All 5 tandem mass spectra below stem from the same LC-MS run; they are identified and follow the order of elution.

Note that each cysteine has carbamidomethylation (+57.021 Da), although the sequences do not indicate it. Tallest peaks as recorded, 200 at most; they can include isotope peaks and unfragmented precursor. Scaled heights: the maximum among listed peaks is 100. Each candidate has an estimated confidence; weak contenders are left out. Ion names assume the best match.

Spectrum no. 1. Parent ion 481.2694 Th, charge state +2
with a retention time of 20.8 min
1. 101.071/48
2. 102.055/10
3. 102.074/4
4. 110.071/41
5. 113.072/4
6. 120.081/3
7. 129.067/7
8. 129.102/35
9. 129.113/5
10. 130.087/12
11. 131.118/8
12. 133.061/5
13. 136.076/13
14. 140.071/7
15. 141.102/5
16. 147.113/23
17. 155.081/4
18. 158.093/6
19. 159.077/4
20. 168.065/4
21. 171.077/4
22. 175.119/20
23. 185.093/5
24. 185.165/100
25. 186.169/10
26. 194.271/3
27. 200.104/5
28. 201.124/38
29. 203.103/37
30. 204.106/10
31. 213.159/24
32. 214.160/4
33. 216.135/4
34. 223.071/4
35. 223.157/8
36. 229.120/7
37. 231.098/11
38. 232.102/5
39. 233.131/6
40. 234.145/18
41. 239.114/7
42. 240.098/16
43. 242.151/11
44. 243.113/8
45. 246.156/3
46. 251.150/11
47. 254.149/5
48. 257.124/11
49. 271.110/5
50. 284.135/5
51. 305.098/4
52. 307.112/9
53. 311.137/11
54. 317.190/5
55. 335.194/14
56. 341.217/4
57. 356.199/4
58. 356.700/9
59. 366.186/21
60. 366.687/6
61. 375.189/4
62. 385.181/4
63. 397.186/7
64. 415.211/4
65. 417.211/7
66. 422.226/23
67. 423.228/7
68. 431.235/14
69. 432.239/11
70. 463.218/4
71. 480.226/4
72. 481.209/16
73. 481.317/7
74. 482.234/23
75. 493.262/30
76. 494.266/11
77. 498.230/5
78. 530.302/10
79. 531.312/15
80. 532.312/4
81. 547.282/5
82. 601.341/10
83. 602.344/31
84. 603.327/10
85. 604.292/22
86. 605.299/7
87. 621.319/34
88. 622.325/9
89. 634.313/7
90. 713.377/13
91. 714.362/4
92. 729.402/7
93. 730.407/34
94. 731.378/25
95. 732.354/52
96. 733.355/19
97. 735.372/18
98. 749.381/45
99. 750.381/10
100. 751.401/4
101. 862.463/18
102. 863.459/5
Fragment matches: 147.113 (y1), 234.145 (y2), 335.194 (y3), 422.226 (y4), 493.262 (y5), 621.319 (y6), 749.381 (y7), 375.189 (y7++), 862.463 (y8), 213.159 (b2), 341.217 (b3), 129.102 (y1-H2O), 130.087 (y1-NH3), 216.135 (y2-H2O), 203.103 (y4-NH3++), 604.292 (y6-NH3), 732.354 (y7-NH3), 366.186 (y7-H2O++), 185.165 (a2), 159.077 (int(AS)), 200.104 (int(QA)), 242.151 (int(LQ)), 257.124 (int(QQ)), 101.071 (immonium Q), 102.074 (immonium Q iso1), 186.169 (a2 iso1), 366.687 (y7-H2O++ iso1), 423.228 (y4 iso1), 494.266 (y5 iso1), 605.299 (y6-NH3 iso1), 622.325 (y6 iso1), 733.355 (y7-NH3 iso1), 750.381 (y7 iso1), 863.459 (y8 iso1)
Putative IDs:
1. VLQQASTSK - 99%
Modifications: none; Protein: RRM domain-containing protein (A0A8R2ANX3)

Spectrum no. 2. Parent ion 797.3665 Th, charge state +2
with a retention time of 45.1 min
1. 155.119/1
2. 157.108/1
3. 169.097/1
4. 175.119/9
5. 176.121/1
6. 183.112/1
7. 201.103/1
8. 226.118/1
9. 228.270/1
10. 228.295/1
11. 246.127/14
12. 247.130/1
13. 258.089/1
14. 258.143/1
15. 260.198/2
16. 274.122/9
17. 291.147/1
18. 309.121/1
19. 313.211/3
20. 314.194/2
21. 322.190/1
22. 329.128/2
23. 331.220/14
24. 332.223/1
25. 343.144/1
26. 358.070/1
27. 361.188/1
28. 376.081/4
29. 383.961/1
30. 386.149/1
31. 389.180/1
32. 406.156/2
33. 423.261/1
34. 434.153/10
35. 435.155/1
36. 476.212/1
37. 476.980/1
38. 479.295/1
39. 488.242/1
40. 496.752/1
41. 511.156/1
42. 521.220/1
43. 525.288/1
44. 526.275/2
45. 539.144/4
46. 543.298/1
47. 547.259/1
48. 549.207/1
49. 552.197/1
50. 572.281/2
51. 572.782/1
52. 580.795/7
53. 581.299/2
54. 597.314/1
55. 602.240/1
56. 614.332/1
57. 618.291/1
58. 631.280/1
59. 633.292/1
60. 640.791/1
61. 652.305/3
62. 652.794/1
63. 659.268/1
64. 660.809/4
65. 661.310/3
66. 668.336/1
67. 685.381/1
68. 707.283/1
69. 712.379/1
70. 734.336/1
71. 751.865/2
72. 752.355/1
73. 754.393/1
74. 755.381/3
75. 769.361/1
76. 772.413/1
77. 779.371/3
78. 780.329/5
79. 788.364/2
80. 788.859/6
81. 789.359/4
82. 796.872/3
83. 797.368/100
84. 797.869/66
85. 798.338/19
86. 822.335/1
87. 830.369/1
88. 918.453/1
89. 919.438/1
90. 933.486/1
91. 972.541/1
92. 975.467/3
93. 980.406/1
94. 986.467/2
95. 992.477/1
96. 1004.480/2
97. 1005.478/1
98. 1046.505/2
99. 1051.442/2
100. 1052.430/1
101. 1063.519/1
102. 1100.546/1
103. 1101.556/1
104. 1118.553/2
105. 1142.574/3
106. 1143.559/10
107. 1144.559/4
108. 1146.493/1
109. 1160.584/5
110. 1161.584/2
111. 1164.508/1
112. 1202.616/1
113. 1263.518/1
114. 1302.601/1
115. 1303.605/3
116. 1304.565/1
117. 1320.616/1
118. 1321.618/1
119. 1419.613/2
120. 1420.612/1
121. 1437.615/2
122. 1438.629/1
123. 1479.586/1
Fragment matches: 175.119 (y1), 331.220 (y2), 543.298 (y4), 614.332 (y5), 685.381 (y6), 772.413 (y7), 992.477 (y9), 496.752 (y9++), 1063.519 (y10), 1160.584 (y11), 580.795 (y11++), 1320.616 (y12), 660.809 (y12++), 274.122 (b2), 434.153 (b3), 602.240 (b5), 659.268 (b6), 822.335 (b7), 980.406 (b9), 1051.442 (b10), 1263.518 (b12), 1419.613 (b13), 157.108 (y1-H2O), 313.211 (y2-H2O), 314.194 (y2-NH3), 525.288 (y4-H2O), 526.275 (y4-NH3), 597.314 (y5-NH3), 668.336 (y6-NH3), 754.393 (y7-H2O), 755.381 (y7-NH3), 918.453 (y8-NH3), 975.467 (y9-NH3), 488.242 (y9-NH3++), 1046.505 (y10-NH3), 1142.574 (y11-H2O), 1143.559 (y11-NH3), 572.281 (y11-NH3++), 1302.601 (y12-H2O), 1303.605 (y12-NH3), 652.305 (y12-NH3++), 246.127 (a2), 406.156 (a3), 788.364 (p-H2O++), 788.859 (p-NH3++), 797.368 (p++), 169.097 (int(PA)), 226.118 (int(PAG)), 258.089 (int(CP)), 329.128 (int(CPA)), 386.149 (int(CPAG)), 389.180 (int(PAGY)), 476.212 (int(PAGYS)), 176.121 (y1 iso1), 247.130 (a2 iso1), 332.223 (y2 iso1), 435.155 (b3 iso1), 572.782 (y11-NH3++ iso1), 581.299 (y11++ iso1), 661.310 (y12++ iso1), 789.359 (p-NH3++ iso1), 797.869 (p++ iso1), 1144.559 (y11-NH3 iso1), 1161.584 (y11 iso1), 1321.618 (y12 iso1), 1420.612 (b13 iso1)
Putative IDs:
1. CLCPAGYSAAPDRR - 99%
Modifications: only the fixed ones

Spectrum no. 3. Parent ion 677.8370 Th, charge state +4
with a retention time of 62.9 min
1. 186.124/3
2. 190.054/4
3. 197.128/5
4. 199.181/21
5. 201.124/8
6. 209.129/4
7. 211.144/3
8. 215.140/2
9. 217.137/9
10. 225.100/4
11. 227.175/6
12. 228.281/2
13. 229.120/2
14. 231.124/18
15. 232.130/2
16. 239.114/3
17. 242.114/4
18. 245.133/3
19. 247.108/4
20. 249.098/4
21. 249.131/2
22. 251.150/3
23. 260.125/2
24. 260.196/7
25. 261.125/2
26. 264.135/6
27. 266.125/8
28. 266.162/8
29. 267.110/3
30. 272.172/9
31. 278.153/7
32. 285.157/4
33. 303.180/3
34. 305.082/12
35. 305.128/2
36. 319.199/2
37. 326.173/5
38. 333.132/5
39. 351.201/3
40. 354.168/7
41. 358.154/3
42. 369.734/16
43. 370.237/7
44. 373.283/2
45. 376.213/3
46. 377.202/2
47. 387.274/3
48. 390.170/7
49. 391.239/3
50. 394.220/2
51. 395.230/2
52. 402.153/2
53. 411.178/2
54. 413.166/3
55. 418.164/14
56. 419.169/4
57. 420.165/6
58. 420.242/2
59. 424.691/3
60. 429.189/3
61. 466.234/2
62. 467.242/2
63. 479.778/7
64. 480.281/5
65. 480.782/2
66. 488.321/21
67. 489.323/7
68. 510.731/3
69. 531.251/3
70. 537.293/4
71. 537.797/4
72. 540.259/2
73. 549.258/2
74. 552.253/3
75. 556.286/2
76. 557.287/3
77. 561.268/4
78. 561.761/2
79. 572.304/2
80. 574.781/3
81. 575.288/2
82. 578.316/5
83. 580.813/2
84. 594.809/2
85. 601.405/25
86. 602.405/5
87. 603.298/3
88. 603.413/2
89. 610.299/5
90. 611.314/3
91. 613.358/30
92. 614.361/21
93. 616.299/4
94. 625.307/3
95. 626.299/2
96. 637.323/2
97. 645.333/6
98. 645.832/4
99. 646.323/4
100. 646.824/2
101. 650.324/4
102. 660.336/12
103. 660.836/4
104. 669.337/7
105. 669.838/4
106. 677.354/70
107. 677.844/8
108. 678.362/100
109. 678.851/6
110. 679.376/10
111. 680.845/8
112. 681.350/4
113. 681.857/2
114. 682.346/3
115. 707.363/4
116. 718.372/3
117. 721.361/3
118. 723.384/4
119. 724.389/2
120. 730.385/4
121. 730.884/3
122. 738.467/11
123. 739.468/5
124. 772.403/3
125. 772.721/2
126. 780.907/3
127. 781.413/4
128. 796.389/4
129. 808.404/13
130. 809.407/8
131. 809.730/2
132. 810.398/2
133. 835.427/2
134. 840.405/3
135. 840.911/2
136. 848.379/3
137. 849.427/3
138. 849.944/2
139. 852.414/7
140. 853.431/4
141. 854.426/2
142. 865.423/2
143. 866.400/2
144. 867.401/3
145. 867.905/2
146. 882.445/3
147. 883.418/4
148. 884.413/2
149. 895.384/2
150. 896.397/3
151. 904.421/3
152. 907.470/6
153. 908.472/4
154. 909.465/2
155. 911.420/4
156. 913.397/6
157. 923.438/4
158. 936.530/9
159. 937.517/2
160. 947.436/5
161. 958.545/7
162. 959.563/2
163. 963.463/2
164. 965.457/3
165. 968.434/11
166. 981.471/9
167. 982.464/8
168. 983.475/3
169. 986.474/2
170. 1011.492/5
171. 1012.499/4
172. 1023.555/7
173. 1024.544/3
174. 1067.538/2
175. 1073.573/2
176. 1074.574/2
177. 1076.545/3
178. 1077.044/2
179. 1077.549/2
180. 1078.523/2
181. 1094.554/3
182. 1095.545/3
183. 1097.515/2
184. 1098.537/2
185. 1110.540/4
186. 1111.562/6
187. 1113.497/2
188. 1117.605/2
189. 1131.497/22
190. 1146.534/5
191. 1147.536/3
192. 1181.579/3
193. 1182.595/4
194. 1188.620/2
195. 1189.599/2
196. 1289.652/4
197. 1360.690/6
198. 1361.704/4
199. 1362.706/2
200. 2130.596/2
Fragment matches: 387.274 (y3), 488.321 (y4), 601.405 (y5), 738.467 (y6), 369.734 (y6++), 958.545 (y8), 479.778 (y8++), 1073.573 (y9), 537.293 (y9++), 1188.620 (y10), 594.809 (y10++), 1289.652 (y11), 645.333 (y11++), 1360.690 (y12), 680.845 (y12++), 730.385 (y13++), 780.907 (y14++), 849.427 (y15++), 1076.545 (y19++), 266.162 (b2), 394.220 (b3), 557.287 (b4), 377.202 (b6++), 882.445 (b7), 1011.492 (b8), 574.781 (b9++), 625.307 (b10++), 904.421 (b16++), 772.403 (y14-NH3++), 1067.538 (y19-H2O++), 249.131 (b2-NH3), 376.213 (b3-H2O), 540.259 (b4-NH3), 865.423 (b7-NH3), 616.299 (b10-H2O++), 867.401 (b15-NH3++), 677.844 (p++++), 326.173 (int(PVE)), 358.154 (int(GYH)), 429.189 (int(HQY)), 370.237 (y6++ iso1), 480.281 (y8++ iso1), 480.782 (y8++ iso2), 489.323 (y4 iso1), 537.797 (y9++ iso1), 575.288 (b9++ iso1), 602.405 (y5 iso1), 603.413 (y5 iso2), 645.832 (y11++ iso1), 681.350 (y12++ iso1), 681.857 (y12++ iso2), 730.884 (y13++ iso1), 739.468 (y6 iso1), 781.413 (y14++ iso1), 867.905 (b15-NH3++ iso1), 1012.499 (b8 iso1), 1074.574 (y9 iso1), 1077.044 (y19++ iso1), 1077.549 (y19++ iso2), 1361.704 (y12 iso1), 1362.706 (y12 iso2)
Putative IDs:
1. KHQYPVEEHTVATDDGYHLTVLR - 90%
Modifications: none; Protein: Egg-specific protein (693022, Q17219)

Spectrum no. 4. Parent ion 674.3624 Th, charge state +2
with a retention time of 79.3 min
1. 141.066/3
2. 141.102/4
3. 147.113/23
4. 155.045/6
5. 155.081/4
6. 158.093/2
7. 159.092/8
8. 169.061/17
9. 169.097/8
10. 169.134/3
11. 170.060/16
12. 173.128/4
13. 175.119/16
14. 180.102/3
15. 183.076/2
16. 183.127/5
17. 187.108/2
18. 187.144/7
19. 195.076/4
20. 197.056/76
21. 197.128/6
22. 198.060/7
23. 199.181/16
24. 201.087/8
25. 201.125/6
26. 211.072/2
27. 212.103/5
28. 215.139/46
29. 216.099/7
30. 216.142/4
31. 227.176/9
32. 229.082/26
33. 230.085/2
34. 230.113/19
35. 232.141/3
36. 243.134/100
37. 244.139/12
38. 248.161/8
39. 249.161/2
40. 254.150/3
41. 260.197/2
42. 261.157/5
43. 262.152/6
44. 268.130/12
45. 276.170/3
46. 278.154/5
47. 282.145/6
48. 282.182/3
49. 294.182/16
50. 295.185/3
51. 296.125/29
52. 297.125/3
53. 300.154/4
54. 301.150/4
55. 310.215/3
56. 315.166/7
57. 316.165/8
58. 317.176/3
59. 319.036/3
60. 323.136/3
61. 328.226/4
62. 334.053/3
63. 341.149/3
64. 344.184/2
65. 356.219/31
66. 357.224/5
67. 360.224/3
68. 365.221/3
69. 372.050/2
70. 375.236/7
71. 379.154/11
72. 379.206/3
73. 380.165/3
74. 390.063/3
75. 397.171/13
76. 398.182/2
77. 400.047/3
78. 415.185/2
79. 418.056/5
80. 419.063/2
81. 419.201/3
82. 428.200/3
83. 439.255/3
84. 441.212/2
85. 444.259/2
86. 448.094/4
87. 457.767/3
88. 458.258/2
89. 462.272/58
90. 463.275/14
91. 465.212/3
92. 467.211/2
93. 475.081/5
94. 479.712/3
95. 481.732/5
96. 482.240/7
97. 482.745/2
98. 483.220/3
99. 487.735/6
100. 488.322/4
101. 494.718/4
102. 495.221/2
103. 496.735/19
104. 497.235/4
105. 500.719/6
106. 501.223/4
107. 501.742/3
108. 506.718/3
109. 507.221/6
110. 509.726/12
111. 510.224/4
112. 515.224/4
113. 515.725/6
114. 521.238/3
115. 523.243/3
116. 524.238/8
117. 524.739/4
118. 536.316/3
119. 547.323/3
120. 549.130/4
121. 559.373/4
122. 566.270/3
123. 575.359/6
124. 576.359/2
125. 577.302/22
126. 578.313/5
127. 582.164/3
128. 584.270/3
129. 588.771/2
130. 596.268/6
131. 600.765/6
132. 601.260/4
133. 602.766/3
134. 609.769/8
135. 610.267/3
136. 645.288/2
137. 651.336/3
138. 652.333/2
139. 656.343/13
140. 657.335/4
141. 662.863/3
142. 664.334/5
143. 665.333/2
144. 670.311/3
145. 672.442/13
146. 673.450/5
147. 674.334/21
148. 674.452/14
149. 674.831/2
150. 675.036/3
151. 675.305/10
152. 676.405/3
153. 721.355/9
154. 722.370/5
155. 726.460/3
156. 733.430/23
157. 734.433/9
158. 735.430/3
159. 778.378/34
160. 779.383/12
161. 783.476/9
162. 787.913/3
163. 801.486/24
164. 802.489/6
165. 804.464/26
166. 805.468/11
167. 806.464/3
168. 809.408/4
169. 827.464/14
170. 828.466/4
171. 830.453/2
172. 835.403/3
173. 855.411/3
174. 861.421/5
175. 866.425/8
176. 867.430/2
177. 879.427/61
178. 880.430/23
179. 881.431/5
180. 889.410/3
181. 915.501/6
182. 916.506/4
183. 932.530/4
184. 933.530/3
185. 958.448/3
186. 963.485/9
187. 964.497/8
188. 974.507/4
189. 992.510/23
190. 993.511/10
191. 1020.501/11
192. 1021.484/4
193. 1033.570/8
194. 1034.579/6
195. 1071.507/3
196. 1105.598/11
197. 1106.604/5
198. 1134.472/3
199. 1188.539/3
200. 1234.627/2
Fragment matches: 147.113 (y1), 278.154 (y2), 379.206 (y3), 577.302 (y5), 664.334 (y6), 721.355 (y7), 778.378 (y8), 879.427 (y9), 992.510 (y10), 1105.598 (y11), 1234.627 (y12), 243.134 (b2), 356.219 (b3), 861.421 (y9-H2O), 974.507 (y10-H2O), 215.139 (a2), 328.226 (a3), 216.099 (int(TGG)), 282.145 (int(PTT-H2O)), 300.154 (int(PTT)), 216.142 (a2 iso1), 244.139 (b2 iso1), 357.224 (b3 iso1), 665.333 (y6 iso1), 779.383 (y8 iso1), 880.430 (y9 iso1), 881.431 (y9 iso2), 993.511 (y10 iso1), 1106.604 (y11 iso1)
Putative IDs:
1. LELLTGGSPTTMK - 99%
Modifications: none; Protein: CAP-Gly domain-containing protein (A0A8R1WJW1)

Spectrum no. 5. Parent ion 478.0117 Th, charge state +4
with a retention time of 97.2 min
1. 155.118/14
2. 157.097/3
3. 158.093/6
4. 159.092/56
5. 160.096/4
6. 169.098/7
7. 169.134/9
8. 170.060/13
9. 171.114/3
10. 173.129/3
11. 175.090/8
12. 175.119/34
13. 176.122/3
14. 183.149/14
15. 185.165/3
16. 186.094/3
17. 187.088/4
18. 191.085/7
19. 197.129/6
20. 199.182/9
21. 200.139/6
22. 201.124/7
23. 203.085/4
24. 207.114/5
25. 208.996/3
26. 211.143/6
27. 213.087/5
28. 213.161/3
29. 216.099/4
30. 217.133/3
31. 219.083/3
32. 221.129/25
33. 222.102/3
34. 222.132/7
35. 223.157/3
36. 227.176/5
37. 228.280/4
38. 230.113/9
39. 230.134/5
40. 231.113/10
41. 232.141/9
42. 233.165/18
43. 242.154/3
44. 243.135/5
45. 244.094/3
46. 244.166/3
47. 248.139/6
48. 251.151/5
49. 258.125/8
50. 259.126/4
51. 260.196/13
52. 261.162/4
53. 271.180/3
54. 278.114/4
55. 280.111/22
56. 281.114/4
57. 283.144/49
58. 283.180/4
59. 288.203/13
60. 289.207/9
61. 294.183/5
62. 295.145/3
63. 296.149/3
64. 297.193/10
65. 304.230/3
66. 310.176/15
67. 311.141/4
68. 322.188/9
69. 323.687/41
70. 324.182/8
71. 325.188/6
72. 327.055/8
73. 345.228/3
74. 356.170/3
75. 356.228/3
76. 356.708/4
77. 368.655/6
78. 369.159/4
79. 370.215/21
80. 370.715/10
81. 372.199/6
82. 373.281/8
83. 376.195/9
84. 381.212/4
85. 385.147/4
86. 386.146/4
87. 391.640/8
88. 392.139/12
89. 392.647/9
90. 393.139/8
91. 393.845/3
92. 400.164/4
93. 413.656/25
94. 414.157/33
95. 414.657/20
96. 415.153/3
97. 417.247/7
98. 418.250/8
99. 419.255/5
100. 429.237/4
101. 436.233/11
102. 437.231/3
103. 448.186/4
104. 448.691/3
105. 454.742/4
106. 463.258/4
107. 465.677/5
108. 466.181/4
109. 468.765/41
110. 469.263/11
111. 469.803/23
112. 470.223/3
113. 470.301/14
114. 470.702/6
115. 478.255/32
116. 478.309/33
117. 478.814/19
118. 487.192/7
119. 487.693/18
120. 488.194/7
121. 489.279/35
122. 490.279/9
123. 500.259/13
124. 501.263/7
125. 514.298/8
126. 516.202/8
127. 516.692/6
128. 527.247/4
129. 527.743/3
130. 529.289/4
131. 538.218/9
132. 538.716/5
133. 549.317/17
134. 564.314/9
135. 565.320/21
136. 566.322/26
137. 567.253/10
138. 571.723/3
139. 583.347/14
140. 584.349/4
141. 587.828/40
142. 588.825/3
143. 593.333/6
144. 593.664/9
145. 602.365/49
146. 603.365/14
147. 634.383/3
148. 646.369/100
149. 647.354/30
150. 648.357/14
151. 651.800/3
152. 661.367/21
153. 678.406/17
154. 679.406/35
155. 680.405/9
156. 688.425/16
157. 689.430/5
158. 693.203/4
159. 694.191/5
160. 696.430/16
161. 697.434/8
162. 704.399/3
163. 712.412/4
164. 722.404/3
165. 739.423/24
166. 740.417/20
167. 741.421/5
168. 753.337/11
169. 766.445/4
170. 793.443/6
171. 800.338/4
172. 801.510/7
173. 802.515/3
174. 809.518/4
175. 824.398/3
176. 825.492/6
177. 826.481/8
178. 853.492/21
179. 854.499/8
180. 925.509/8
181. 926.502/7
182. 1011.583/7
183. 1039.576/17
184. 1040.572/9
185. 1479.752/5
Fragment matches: 175.119 (y1), 376.195 (y3), 489.279 (y4), 602.365 (y5), 739.423 (y6), 370.215 (y6++), 925.509 (y7), 463.258 (y7++), 593.333 (y15+++), 219.083 (b2), 158.093 (y1-NH3), 722.404 (y6-NH3), 454.742 (y7-NH3++), 646.369 (y11-H2O++), 191.085 (a2), 372.199 (int(SQR)), 437.231 (int(LWH)), 159.092 (immonium W), 160.096 (immonium W iso1), 176.122 (y1 iso1), 370.715 (y6++ iso1), 490.279 (y4 iso1), 593.664 (y15+++ iso1), 603.365 (y5 iso1)
Putative IDs:
1. MSQRPTGILWHLLSNR - 99%
Modifications: none; Protein: Methenyltetrahydrofolate synthase domain-containing protein (A0A8R2AK25)

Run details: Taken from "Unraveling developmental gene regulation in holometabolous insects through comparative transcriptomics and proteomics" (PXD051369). Sample from Bombyx mori. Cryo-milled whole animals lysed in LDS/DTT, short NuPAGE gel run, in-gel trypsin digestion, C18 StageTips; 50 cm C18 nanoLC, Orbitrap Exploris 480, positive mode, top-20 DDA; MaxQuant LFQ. Recorded for this sample: material: whole animal; time: egg, freshly laid (white); stage: egg. The digestion used trypsin. Instrument: Orbitrap Exploris 480; fragmentation: HCD.